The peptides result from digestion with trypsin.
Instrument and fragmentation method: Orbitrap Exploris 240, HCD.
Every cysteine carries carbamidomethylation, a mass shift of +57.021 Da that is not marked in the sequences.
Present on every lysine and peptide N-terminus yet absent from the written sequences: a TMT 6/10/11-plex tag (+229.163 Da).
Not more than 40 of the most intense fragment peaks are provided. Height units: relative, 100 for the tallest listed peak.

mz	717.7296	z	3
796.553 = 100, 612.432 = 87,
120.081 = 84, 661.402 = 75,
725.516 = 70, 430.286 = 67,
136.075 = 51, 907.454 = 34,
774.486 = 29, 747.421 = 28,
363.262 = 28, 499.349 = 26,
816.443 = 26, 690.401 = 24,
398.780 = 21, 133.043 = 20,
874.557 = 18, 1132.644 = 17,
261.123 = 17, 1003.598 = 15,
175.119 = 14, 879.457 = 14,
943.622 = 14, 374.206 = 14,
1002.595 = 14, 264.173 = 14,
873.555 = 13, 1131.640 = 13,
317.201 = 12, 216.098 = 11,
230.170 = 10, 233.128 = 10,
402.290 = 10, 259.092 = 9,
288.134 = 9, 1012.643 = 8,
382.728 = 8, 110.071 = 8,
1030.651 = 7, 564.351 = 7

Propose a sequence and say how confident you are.
SIPYGCLEEVIPYLIR
Assignment confidence: secure
Next best: none

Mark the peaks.
| m/z | ion |
|---|---|
| 661.402 | y5 |
| 430.286 | b2 |
| 136.075 | Imm-Y |
| 907.454 | b6 |
| 774.486 | y6 |
| 747.421 | b5 |
| 690.401 | b4 |
| 133.043 | Imm-C(cam) |
| 1132.644 | y9 M+1 |
| 1003.598 | y8 M+1 |
| 175.119 | y1 |
| 879.457 | a6 |
| 374.206 | internal IPY |
| 1002.595 | y8 |
| 873.555 | y7 |
| 1131.640 | y9 |
| 317.201 | b1 |
| 230.170 | whole tag |
| 402.290 | a2 |
| 564.351 | y4 |

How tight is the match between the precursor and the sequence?
The calculated value is m/z 717.7289, and the resulting error is +1.0 ppm.